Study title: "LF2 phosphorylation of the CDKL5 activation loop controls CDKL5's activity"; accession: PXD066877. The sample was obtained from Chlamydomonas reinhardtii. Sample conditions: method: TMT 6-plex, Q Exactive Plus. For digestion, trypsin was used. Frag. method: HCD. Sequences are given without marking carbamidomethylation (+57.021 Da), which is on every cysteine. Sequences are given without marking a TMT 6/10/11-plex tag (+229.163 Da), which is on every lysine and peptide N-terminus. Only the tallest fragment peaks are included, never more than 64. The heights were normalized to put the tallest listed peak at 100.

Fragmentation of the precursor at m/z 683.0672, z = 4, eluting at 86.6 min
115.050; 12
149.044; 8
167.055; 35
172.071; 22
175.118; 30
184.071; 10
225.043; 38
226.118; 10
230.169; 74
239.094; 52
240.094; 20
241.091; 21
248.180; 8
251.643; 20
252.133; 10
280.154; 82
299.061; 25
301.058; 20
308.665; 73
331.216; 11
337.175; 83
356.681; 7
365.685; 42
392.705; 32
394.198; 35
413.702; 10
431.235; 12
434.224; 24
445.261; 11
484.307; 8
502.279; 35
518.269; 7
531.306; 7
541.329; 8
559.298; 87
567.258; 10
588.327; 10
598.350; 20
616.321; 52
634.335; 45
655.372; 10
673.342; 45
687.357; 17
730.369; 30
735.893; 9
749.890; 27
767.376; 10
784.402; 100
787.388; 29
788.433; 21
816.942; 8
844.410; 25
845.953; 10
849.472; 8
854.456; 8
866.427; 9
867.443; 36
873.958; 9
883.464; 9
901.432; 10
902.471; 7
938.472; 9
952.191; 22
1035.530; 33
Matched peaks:
  175.118 y1 +R
  431.235 y3 +QQ
  280.154 y4 2+ +Q
  687.357 y5 +Q
  784.402 y6 +P
  392.705 y6 2+
  567.258 y9 2+ +PAT[Phospho]
  331.216 b1 +T
  445.261 b3 +GG
  502.279 b4 +G
  559.298 b5 +G
  616.321 b6 +G
  673.342 b7 +G
  730.369 b8 +G
  787.388 b9 +G
  844.410 b10 +G
  901.432 b11 +G
  767.376 y6-NH3
  867.443 y7-H3PO4
  434.224 y7-H3PO4 2+
  938.472 y8-H3PO4
  1035.530 y9-H3PO4
  518.269 y9-H3PO4 2+
  749.890 b16-H3PO4 2+
  531.306 a5
  588.327 a6
  115.050 int GG
  172.071 int GGG
  226.118 int PQ
  230.169 intact tag
Proposed peptide: TGGGGGGGGGGGGGS[Phospho]KPAT[Phospho]PQQQQR
Confidence: 99%
Mods: phosphorylation on S15 and phosphorylation on T19; Calculated monoisotopic mass: 2728.2485 Da; Bonds covered: 16 of 24; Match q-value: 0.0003; Organism: Chlamydomonas reinhardtii; Order taken from the database: G12-K16, P17-T19